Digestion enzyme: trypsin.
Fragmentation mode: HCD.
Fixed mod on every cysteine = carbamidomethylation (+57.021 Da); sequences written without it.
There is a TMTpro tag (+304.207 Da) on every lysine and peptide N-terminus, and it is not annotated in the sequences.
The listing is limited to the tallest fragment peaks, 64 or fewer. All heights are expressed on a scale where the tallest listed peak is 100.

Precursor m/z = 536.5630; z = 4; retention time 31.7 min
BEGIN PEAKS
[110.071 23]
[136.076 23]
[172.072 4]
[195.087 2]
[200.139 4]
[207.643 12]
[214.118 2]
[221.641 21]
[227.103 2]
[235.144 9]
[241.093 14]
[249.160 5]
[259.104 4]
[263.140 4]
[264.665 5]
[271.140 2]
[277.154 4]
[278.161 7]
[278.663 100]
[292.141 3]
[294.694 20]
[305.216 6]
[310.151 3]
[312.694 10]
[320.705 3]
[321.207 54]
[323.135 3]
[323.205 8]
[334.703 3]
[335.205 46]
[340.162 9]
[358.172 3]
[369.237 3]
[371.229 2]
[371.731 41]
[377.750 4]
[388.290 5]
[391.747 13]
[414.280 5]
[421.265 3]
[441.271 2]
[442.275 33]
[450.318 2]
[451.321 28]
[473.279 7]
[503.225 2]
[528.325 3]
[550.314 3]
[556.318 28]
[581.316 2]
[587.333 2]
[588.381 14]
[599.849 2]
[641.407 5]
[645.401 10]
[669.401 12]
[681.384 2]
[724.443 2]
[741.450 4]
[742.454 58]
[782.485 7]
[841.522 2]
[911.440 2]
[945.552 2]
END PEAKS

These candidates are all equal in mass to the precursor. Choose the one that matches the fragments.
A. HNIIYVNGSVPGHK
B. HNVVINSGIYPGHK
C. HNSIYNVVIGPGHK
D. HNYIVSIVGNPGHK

A. b and y ion matches: 22 for A, 11 for B, 11 for C and 11 for D.

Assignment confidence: almost certain
Interpreted peaks:
m/z 110.07: imm H
m/z 136.08: imm Y
m/z 172.07: int NG
m/z 195.09: int GH
m/z 214.12: int VN
m/z 221.64: b1++
m/z 235.14: int YV-CO
m/z 241.09: int NGS-H2O
m/z 249.16: int IY-CO
m/z 259.10: int NGS
m/z 263.14: int YV
m/z 271.14: int VNG
m/z 277.15: int IY
m/z 278.66: b2++
m/z 292.14: int PGH
m/z 294.69: y2++
m/z 305.22: cleaved tag
m/z 323.21: y3++
m/z 335.21: b3++
m/z 358.17: int VNGS
m/z 371.73: y4++
m/z 391.75: b4++
m/z 414.28: a1
m/z 421.27: y5++
m/z 442.28: b1
m/z 451.32: y1
m/z 473.28: b5++
m/z 528.33: a2
m/z 550.31: y8++
m/z 556.32: b2
m/z 588.38: y2
m/z 599.85: y9++
m/z 641.41: a3
m/z 645.40: y3
m/z 669.40: b3
m/z 681.38: y10++
m/z 724.44: y4-H2O
m/z 742.45: y4
m/z 782.49: b4
m/z 841.52: y5
m/z 945.55: b5